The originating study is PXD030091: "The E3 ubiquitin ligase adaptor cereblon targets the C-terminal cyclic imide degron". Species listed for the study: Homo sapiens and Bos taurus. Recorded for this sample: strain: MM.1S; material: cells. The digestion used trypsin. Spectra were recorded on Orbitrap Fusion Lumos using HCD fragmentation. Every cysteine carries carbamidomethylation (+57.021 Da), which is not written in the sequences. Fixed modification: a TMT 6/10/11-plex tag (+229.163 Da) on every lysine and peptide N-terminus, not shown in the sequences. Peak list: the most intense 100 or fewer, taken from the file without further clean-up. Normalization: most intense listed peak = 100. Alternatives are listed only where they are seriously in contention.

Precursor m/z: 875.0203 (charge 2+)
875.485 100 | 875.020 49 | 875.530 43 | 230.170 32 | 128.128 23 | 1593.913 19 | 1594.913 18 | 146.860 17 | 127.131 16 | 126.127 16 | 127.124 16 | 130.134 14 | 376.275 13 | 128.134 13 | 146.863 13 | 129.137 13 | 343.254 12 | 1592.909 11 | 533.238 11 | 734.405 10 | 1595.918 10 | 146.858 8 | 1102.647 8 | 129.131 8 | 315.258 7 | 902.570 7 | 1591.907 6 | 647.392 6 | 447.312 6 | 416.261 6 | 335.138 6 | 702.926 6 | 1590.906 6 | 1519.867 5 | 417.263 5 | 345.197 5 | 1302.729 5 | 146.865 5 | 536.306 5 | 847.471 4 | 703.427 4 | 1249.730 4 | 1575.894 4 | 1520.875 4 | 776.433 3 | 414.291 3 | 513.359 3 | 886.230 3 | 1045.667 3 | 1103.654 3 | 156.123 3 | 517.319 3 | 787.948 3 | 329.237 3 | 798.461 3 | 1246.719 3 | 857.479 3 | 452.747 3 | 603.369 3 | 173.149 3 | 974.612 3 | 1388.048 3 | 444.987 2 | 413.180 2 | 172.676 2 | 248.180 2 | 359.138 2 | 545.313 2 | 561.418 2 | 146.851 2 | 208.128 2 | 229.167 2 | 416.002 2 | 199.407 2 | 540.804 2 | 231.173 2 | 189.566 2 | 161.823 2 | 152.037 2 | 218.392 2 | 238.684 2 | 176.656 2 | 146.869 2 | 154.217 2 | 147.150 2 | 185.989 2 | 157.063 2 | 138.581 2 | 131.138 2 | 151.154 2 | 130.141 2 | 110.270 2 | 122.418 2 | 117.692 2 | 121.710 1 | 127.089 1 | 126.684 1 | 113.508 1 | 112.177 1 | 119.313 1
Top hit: DSLKAEAEAK
Confidence: secure, 99%
PTMs: only the fixed ones; Molecular formula: C68[13C]12H136N15[15N]3O24; Calculated monoisotopic mass: 1748.0288 Da; Mass error: -1.6 ppm; Explained intensity: 45%; Bonds covered: 7 of 9; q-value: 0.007; Measured neutral mass: 1748.026 Da; Order not fixed by the main ion series: S2-L3, A7-E8
Ion assignments: 875.020 -> precursor 2+, 875.530 -> precursor 2+ isotope, 230.170 -> whole tag, 128.128 -> tag reporter, 127.131 -> tag reporter, 126.127 -> tag reporter, 127.124 -> tag reporter, 130.134 -> tag reporter, 376.275 -> y1, 128.134 -> tag reporter, 129.137 -> tag reporter, 1102.647 -> b6, 129.131 -> tag reporter, 902.570 -> b4, 647.392 -> y4, 447.312 -> y2, 702.926 -> y9 2+, 345.197 -> b1, 1302.729 -> b8, 847.471 -> y6, 703.427 -> y9 2+ isotope, 776.433 -> y5, 1103.654 -> b6 isotope, 517.319 -> a3, 545.313 -> b3, 231.173 -> whole tag isotope, 131.138 -> tag reporter, 130.141 -> tag reporter